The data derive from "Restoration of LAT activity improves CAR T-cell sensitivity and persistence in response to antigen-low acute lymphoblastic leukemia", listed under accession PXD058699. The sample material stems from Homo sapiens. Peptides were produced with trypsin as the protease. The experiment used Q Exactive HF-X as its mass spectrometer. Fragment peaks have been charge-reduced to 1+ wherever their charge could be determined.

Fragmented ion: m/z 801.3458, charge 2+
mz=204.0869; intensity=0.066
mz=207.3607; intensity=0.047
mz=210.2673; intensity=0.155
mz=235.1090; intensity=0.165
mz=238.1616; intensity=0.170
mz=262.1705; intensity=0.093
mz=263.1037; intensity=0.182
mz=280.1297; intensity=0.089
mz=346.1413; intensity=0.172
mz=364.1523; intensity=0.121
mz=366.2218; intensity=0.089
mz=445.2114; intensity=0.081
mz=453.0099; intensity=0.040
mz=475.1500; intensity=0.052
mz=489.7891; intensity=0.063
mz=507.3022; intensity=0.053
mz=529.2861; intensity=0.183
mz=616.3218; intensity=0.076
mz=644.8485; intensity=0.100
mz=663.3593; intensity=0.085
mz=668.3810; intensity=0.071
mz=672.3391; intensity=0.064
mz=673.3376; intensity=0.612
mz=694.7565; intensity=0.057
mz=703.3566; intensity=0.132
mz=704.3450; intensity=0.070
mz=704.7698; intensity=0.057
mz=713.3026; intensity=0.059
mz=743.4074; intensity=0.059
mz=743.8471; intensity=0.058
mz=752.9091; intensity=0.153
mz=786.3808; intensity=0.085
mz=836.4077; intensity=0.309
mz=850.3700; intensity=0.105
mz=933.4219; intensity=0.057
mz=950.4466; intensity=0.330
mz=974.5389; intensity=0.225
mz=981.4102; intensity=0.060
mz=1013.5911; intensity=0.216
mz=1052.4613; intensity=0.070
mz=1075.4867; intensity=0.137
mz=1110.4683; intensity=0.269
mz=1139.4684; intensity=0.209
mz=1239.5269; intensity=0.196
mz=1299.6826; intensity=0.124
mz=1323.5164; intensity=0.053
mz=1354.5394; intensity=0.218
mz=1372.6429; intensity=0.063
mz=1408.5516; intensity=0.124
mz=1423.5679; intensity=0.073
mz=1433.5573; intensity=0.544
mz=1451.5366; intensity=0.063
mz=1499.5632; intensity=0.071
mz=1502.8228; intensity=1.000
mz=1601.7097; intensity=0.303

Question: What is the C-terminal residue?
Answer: That is lysine (K).

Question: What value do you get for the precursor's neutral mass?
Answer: The neutral mass is 1600.677 Da, from (m/z − 1.00728) × 2.

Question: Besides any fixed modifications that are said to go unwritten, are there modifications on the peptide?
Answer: Yep: oxidation on M11 and a SILAC label on K14.

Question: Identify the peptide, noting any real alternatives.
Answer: DFTVSAMHGDM[+15.9949]DQK[+4.0251] [very strong]

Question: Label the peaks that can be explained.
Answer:
a2	235.1090
y2-NH3	262.1705
b2	263.1037
b3-H2O	346.1413
b3	364.1523
b4-H2O	445.2114
y6	713.3026
y13^2	743.8471
y7	850.3700
y8	981.4102
y9	1052.4613
y10-CH4SO	1075.4867
y10	1139.4684
b12	1323.5164
a13	1423.5679
b13-H2O	1433.5573
b13	1451.5366

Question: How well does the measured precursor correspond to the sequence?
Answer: The theoretical m/z is 801.3473, which gives an error of -1.8 ppm.

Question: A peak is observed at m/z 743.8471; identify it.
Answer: The peak at m/z 743.8471 is assigned to y13^2, which represents the last 13 residues (FTVSAMHGDMDQK), charge 2+.